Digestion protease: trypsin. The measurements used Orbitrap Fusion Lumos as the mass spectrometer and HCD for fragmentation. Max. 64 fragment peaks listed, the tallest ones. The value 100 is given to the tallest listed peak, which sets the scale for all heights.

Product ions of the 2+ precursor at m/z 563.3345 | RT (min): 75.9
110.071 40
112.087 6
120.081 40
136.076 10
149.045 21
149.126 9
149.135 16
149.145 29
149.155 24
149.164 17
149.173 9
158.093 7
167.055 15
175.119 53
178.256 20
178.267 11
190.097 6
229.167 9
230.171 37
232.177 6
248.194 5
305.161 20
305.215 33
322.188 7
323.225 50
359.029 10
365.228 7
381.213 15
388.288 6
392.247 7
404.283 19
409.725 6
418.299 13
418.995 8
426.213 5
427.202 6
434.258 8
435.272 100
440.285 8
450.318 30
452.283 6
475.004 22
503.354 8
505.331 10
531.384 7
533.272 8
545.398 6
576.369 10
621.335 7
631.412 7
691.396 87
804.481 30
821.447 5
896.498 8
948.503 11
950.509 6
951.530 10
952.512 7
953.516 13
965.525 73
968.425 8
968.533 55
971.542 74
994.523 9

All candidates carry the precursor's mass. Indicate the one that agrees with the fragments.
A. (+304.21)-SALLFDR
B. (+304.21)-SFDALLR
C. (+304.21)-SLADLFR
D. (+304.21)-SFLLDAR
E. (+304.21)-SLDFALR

The answer is C. Matched b and y ion counts: 4 for A, 3 for B, 9 for C, 3 for D and 5 for E.

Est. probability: 0.99
Peak annotations:
mz,ion
112.09,Imm-R-NH3
120.08,Imm-F
158.09,y1-NH3
175.12,y1
305.16,y2-NH3
305.22,tag ion
322.19,y2
392.25,b1
435.27,y3
505.33,b2
533.27,y4-NH3
576.37,b3
621.34,y5
691.40,b4
804.48,b5